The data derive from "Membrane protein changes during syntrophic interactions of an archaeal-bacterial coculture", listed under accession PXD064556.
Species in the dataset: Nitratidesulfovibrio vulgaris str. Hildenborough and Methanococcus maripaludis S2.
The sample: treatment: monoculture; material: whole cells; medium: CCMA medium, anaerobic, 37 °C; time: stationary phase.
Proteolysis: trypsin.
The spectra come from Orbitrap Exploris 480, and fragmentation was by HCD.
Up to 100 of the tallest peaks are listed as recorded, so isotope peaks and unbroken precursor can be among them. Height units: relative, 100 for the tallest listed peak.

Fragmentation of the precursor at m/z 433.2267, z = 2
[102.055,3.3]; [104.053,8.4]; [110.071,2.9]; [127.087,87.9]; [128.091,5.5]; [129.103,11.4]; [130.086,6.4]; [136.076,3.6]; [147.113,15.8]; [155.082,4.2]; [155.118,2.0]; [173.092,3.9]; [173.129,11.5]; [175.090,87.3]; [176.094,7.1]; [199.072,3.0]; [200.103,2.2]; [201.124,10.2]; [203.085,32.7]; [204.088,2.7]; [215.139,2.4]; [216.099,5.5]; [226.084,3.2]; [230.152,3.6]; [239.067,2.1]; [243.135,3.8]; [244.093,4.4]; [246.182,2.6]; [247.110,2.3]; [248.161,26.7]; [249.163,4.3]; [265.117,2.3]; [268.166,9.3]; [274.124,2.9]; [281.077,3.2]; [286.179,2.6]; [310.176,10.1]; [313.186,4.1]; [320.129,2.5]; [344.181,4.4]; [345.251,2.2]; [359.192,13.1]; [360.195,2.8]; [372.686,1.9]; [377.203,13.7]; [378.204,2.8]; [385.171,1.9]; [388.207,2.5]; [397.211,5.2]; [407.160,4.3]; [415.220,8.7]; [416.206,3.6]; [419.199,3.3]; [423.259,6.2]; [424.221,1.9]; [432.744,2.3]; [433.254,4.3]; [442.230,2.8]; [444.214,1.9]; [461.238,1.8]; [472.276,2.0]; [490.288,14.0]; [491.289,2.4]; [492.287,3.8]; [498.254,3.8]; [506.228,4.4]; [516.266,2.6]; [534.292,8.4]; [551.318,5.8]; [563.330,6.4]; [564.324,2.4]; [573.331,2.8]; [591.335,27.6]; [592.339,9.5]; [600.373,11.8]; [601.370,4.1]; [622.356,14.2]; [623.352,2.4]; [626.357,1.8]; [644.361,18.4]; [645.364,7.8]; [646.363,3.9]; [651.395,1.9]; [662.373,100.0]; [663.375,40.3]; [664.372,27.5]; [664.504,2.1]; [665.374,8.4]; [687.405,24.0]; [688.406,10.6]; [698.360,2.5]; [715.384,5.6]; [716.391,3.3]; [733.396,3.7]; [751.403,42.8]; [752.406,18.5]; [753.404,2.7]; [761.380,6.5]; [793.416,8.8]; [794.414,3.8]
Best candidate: NEAQLYK, 0.99
Modified residues: none | Precursor error: +5.4 ppm | Explained intensity: 17% | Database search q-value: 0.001 | Source protein: Band 7 protein:Stomatin (MMP1036, Q6LYF5) | Protein positions: 231-237
Peak labels: 102.055 imm E, 129.103 y1-H2O, 130.086 y1-NH3, 136.076 imm Y, 147.113 y1, 216.099 a2, 226.084 b2-H2O, 244.093 b2, 310.176 y2, 423.259 y3, 424.221 precursor-H2O++, 534.292 y4-NH3, 551.318 y4, 622.356 y5, 751.403 y6, 752.406 y6 13C, 753.404 y6 13C2